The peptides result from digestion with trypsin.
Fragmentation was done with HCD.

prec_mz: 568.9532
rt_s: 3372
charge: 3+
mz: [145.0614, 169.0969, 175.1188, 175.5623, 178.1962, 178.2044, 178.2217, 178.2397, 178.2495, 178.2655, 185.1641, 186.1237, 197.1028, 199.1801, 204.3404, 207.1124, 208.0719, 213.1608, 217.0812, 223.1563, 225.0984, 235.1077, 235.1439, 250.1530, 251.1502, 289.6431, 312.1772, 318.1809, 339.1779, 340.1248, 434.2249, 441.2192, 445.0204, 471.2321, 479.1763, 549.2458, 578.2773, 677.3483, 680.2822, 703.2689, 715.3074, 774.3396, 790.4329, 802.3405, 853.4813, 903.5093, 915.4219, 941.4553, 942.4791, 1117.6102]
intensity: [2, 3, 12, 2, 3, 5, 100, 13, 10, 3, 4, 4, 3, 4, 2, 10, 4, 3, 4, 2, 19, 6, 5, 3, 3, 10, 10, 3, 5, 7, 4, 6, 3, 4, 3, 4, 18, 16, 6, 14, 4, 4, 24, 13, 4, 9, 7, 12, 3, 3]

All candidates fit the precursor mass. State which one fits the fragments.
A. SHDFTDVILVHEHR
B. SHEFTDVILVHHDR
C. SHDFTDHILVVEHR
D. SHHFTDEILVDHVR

Choice A, SHDFTDVILVHEHR. Count the b and y ions that match: 15 for A, 2 for B, 7 for C and 2 for D.

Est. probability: 0.99
Peak identities:
* 175.1188 = y1
* 185.1641 = internal VI-28
* 197.1028 = a2
* 213.1608 = internal VI
* 217.0812 = internal TD
* 225.0984 = b2
* 289.6431 = y4^2
* 312.1772 = y2
* 339.1779 = y5^2
* 340.1248 = b3
* 441.2192 = y3
* 479.1763 = internal DFTD
* 578.2773 = y4
* 677.3483 = y5
* 703.2689 = b6
* 774.3396 = a7
* 790.4329 = y6
* 802.3405 = b7
* 903.5093 = y7
* 915.4219 = b8
* 1117.6102 = y9